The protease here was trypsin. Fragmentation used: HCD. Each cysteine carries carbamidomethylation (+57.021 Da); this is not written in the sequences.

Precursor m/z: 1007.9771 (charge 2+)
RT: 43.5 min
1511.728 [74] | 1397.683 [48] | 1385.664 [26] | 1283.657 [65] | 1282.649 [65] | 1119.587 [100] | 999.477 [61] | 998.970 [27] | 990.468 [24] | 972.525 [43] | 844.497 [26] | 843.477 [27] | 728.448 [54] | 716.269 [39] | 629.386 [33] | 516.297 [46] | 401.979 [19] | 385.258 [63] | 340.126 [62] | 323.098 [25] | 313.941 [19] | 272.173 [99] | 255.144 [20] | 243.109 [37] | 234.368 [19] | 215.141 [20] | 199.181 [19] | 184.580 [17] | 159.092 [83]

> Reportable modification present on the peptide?
No.

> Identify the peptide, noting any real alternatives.
QNNFNDYFEDVLMLPR (99%)

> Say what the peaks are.
243.109 b2
255.144 y2-NH3
272.173 y2
340.126 b3-NH3
385.258 y3
516.297 y4
629.386 y5
716.269 b6-NH3
728.448 y6
843.477 y7
972.525 y8
998.970 parent-H2O++
999.477 parent-H2O++ 13C
1119.587 y9
1282.649 y10
1283.657 y10 13C
1397.683 y11
1511.728 y12

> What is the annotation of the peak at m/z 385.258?
The peak at m/z 385.258 belongs to y3, i.e. the last 3 residues (LPR), charge 1+.